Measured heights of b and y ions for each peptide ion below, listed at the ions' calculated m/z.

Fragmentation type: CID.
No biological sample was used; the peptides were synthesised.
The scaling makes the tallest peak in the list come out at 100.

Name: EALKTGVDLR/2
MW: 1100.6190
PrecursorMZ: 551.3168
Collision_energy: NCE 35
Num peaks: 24
175.119 4 y1
201.087 3 b2
272.160 1 b5(2+)
280.164 1 y5(2+)
288.203 100 y2
314.171 2 b3
350.205 1 b7(2+)
394.735 4 y7(2+)
403.230 3 y3
442.266 4 b4
451.277 7 y8(2+)
464.261 1 b9(2+)
486.795 5 y9(2+)
502.298 2 y4
543.314 59 b5
559.320 9 y5
600.335 1 b6
660.367 24 y6
699.404 2 b7
788.462 7 y7
814.430 75 b8
901.547 2 y8
927.515 1 b9
972.584 1 y9

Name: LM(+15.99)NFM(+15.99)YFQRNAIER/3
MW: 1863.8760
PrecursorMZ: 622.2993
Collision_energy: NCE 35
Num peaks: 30
175.119 1 y1
209.126 1 y3(2+)
261.127 3 b2
304.162 1 y2
375.170 2 b3
379.717 2 y6(2+)
417.246 2 y3
443.746 2 y7(2+)
488.283 1 y4
517.281 3 y8(2+)
522.238 2 b4
598.812 6 y9(2+)
602.326 3 y5
632.286 1 b9(2+)
669.273 1 b5
672.330 8 y10(2+)
689.308 1 b10(2+)
724.826 2 b11(2+)
745.864 7 y11(2+)
758.427 1 y6
781.368 1 b12(2+)
802.886 100 y12(2+)
832.337 1 b6
845.889 2 b13(2+)
876.403 13 y13(2+)
886.485 1 y7
979.405 1 b7
1033.554 1 y8
1107.464 1 b8
1263.565 1 b9

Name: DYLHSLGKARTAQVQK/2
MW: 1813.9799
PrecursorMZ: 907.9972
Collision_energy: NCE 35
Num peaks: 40
275.171 2 y2
279.098 3 b2
374.240 8 y3
392.182 2 b3
451.264 1 y8(2+)
493.259 1 b9(2+)
502.298 6 y4
515.312 2 y9(2+)
529.241 13 b4
543.823 2 y10(2+)
571.309 3 b10(2+)
573.336 5 y5
600.365 4 y11(2+)
616.273 14 b5
657.352 2 b12(2+)
674.383 9 y6
712.410 37 y13(2+)
721.381 6 b13(2+)
729.357 13 b6
768.952 12 y14(2+)
770.915 16 b14(2+)
786.378 14 b7
830.484 16 y7
834.944 54 b15(2+)
850.484 100 y15(2+)
901.521 7 y8
914.473 2 b8
985.510 3 b9
1029.616 6 y9
1086.638 35 y10
1141.611 13 b10
1199.722 18 y11
1242.659 2 b11
1286.754 30 y12
1313.696 8 b12
1423.813 5 y13
1441.755 5 b13
1536.897 1 y14
1540.823 12 b14
1668.882 1 b15

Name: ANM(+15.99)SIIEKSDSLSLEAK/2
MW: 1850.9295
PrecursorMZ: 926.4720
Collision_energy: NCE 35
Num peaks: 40
333.123 4 b3
347.193 4 y3
420.155 5 b4
452.234 8 b8(2+)
460.277 10 y4
475.245 2 y9(2+)
533.239 6 b5
539.293 35 y10(2+)
547.309 18 y5
553.263 3 b10(2+)
646.323 9 b6
653.321 7 b12(2+)
660.356 11 y12(2+)
660.393 11 y6
696.837 5 b13(2+)
747.425 64 y7
753.379 12 b14(2+)
760.414 3 y14(2+)
775.365 10 b7
817.901 7 b15(2+)
833.932 28 y15(2+)
853.419 8 b16(2+)
862.452 100 y8
890.953 17 y16(2+)
903.460 11 b8
949.484 58 y9
990.492 7 b9
1077.579 54 y10
1105.519 28 b10
1192.551 5 b11
1206.621 55 y11
1305.635 6 b12
1319.705 74 y12
1392.667 4 b13
1432.789 9 y13
1505.752 7 b14
1519.821 11 y14
1634.794 19 b15
1666.857 1 y15
1705.831 5 b16

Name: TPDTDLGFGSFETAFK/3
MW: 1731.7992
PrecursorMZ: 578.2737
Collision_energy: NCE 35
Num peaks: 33
183.113 3 y3(2+)
199.108 9 b2
294.181 23 y2
298.158 9 y5(2+)
314.135 4 b3
365.218 13 y3
371.692 33 y6(2+)
415.182 49 b4
415.208 49 y7(2+)
443.719 85 y8(2+)
466.266 34 y4
517.253 44 y9(2+)
530.209 41 b5
545.764 40 y10(2+)
595.309 93 y5
602.306 15 y11(2+)
643.293 15 b6
659.819 7 y12(2+)
700.315 53 b7
710.343 11 y13(2+)
742.377 100 y6
767.857 14 y14(2+)
816.383 4 y15(2+)
829.409 72 y7
847.383 39 b8
886.430 65 y8
904.405 18 b9
991.437 8 b10
1033.499 1 y9
1090.520 1 y10
1138.505 1 b11
1318.631 1 y12
1439.633 1 b14

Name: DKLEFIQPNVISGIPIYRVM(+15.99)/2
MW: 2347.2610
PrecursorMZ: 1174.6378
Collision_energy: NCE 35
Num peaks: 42
357.213 2 b3
421.223 2 y3
486.256 4 b4
584.286 4 y4
632.360 1 y11(2+)
633.324 6 b5
649.361 1 b11(2+)
689.382 1 y12(2+)
692.877 1 b12(2+)
697.370 1 y5
721.388 1 b13(2+)
737.908 1 y13(2+)
746.408 16 b6
794.423 66 y6
826.456 1 b15(2+)
858.479 4 y15(2+)
874.467 28 b7
907.507 3 y7
964.528 11 y8
964.530 11 b17(2+)
971.520 1 b8
996.535 1 y17(2+)
1042.581 7 b18(2+)
1051.560 24 y9
1085.563 5 b9
1117.124 26 y19(2+)
1164.645 7 y10
1184.631 4 b10
1263.713 4 y11
1297.715 10 b11
1377.756 4 y12
1384.747 4 b12
1441.769 2 b13
1474.809 100 y13
1554.853 34 b14
1602.867 23 y14
1651.905 3 b15
1715.951 8 y15
1764.990 3 b16
1863.020 5 y16
1928.053 2 b17
1992.062 1 y17

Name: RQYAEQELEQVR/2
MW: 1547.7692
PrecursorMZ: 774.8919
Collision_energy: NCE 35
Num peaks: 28
274.187 4 y2
285.167 2 b2
387.211 1 y6(2+)
402.246 43 y3
448.230 7 b3
451.241 1 y7(2+)
453.209 6 b7(2+)
509.751 5 b8(2+)
515.762 1 y8(2+)
519.267 10 b4
531.289 7 y4
574.273 7 b9(2+)
638.302 4 b10(2+)
644.373 73 y5
648.310 71 b5
687.836 13 b11(2+)
696.841 2 y11(2+)
776.369 1 b6
901.474 66 y7
905.411 94 b7
1018.495 42 b8
1030.516 12 y8
1101.553 27 y9
1147.538 100 b9
1264.617 44 y10
1275.596 33 b10
1374.665 49 b11
1392.675 46 y11

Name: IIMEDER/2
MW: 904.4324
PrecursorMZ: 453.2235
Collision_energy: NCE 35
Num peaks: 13
175.119 1 y1
227.175 28 b2
304.162 8 y2
340.139 5 y5(2+)
358.216 3 b3
396.681 1 y6(2+)
419.188 3 y3
487.258 1 b4
548.231 10 y4
602.285 6 b5
679.272 100 y5
731.328 1 b6
792.356 4 y6

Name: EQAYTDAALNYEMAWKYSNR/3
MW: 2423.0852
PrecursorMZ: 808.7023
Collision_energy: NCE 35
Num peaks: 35
258.108 1 b2
270.132 1 y4(2+)
289.162 1 y2
329.146 1 b3
334.180 1 y5(2+)
427.219 1 y6(2+)
462.738 1 y7(2+)
492.209 1 b4
528.258 1 y8(2+)
539.257 2 y4
592.779 1 y9(2+)
593.257 1 b5
667.352 1 y5
674.311 5 y10(2+)
708.284 1 b6
731.333 15 y11(2+)
779.321 1 b7
787.875 15 y12(2+)
823.393 21 y13(2+)
850.358 4 b8
853.432 1 y6
858.912 20 y14(2+)
916.425 48 y15(2+)
924.469 3 y7
963.442 1 b9
966.949 100 y16(2+)
1024.957 1 b17(2+)
1048.481 26 y17(2+)
1055.509 1 y8
1077.485 1 b10
1125.494 1 b19(2+)
1148.029 1 y19(2+)
1240.548 1 b11
1347.615 1 y10
1461.658 1 y11

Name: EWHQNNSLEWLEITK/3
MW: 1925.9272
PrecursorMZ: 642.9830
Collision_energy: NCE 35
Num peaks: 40
181.126 1 y3(2+)
227.098 2 b3(2+)
248.160 8 y2
302.189 1 y5(2+)
316.129 3 b2
348.148 1 b5(2+)
361.245 14 y3
395.229 15 y6(2+)
405.170 3 b6(2+)
448.686 12 b7(2+)
453.188 3 b3
459.750 12 y7(2+)
490.287 41 y4
505.228 17 b8(2+)
516.292 13 y8(2+)
559.808 5 y9(2+)
569.749 43 b9(2+)
581.247 6 b4
603.371 47 y5
616.830 10 y10(2+)
662.789 23 b10(2+)
673.851 2 y11(2+)
695.290 6 b5
719.331 26 b11(2+)
783.852 18 b12(2+)
789.451 95 y6
806.410 6 y13(2+)
809.333 6 b6
840.394 17 b13(2+)
890.918 13 b14(2+)
896.365 11 b7
899.450 3 y14(2+)
918.493 100 y7
1009.449 12 b8
1031.577 19 y8
1118.609 4 y9
1138.491 17 b9
1232.652 1 y10
1324.571 1 b10
1437.655 1 b11